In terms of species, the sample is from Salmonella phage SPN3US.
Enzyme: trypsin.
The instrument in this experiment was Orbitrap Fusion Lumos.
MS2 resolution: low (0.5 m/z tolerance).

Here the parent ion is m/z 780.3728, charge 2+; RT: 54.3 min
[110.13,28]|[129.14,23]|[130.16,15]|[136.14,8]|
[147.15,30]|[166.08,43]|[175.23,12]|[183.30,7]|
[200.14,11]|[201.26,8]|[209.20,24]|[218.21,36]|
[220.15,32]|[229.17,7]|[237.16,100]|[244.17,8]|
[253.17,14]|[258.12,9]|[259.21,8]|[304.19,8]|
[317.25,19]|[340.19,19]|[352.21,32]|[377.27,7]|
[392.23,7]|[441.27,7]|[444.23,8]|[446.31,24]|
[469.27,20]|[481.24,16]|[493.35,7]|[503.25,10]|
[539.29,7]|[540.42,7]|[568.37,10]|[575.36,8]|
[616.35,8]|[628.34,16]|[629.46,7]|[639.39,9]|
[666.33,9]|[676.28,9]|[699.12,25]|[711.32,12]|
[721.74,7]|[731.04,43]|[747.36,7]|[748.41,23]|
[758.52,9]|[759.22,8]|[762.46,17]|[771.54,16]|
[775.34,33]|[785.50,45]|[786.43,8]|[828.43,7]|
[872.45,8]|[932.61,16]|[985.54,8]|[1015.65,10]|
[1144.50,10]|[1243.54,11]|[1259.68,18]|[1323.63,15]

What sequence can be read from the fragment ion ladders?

Charge 2+ and m/z 780.3728 put the neutral mass of the precursor at 1558.731 Da.

Reading the y ions from the C-terminus, with water plus a proton (19.018) as the start:
y1 147.15: +128.13 = K/Q
y2 218.21: +71.06 = A
y3 317.25: +99.04 = V
y4 446.31: +129.06 = E
y5 575.36: +129.05 = E
y7 785.50: +210.14 = tentatively L/I + P, order unknown
y8 932.61: +147.11 = F
y ion 1323.63: +391.02 = a stretch that the mass alone does not identify
End of the y ladder to MH+: 236.11 = tentatively H + V, order unknown

From a start of one proton (1.007), the b ions read from the N-terminal end:
b2 237.16: +236.15 = tentatively H + V, order unknown
b3 352.21: +115.05 = D
b4 481.24: +129.03 = E
b5 628.34: +147.10 = a gap consistent with F, or M(+15.99)
b6 775.34: +147.00 = F
b7 872.45: +97.11 = P
b8 985.54: +113.09 = L/I
b10 1243.54: +258.00 = a gap consistent with E + E
Step from the final b ion to the whole peptide (MH+ - H2O): 298.19 = a stretch that the mass alone does not identify

Sequence with mass gaps: [gap 236.15]DE[gap 147.10]FPLEEVA(K/Q). L stands for leucine or isoleucine, which have the same mass.

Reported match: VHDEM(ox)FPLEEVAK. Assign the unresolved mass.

Gap 236.15 -> VH (236.127)
Gap 147.10 -> M(ox) (147.035)
Its calculated mass is 1558.734 Da, and the precursor gives 1558.731.

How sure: 99%
Ions assigned: 110.13: imm H, 129.14: y1-H2O, 147.15: y1, 200.14: y2-H2O, 209.20: a2, 218.21: y2, 237.16: b2, 317.25: y3, 352.21: b3, 446.31: y4, 481.24: b4, 493.35: b8++, 575.36: y5, 628.34: b5, 629.46: b5 iso1, 731.04: y12++, 747.36: a6, 771.54: precursor-H2O++, 775.34: b6, 785.50: y7, 786.43: y7 iso1, 872.45: b7, 932.61: y8, 985.54: b8, 1243.54: b10, 1323.63: y11